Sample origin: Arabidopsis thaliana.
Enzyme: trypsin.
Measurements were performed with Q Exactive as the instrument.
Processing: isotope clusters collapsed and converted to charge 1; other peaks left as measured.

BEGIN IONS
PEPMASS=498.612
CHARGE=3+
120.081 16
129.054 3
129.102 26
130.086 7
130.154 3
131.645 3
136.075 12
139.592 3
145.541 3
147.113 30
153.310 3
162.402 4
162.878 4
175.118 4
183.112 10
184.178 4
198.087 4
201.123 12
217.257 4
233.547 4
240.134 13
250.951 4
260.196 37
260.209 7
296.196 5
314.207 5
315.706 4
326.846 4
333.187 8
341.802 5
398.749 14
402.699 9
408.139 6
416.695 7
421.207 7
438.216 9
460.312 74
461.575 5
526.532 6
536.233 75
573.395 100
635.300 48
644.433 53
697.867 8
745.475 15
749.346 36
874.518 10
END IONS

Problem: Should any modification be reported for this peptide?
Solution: Modifications to report: none.

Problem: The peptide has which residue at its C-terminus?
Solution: K = lysine.

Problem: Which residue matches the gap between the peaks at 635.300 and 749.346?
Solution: The residue matching the gap of 114.046 is asparagine (N), residue mass 114.043.

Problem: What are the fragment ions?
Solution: 147.113 [y1 +K]; 260.196 [y2 +L]; 460.312 [y4 +SL]; 573.395 [y5 +I]; 644.433 [y6 +A]; 745.475 [y7 +T]; 421.207 [b3 +KEY]; 536.233 [b4 +D]; 635.300 [b5 +V]; 749.346 [b6 +N]; 129.102 [y1-H2O]; 130.086 [y1-NH3]; 314.207 [y6-NH3++]; 240.134 [b2-H2O]; 416.695 [b7-H2O++]; 183.112 [internal IS-H2O]; 201.123 [internal IS]; 408.139 [internal EYD]; 136.075 [imm. Y]

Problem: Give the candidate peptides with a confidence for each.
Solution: KEYDVNTAISLLK (99%)

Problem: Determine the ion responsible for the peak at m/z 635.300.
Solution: Assignment for m/z 635.300: b5, i.e. the first 5 residues (KEYDV), charge 1+.

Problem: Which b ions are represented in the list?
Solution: b3, b4, b5 and b6.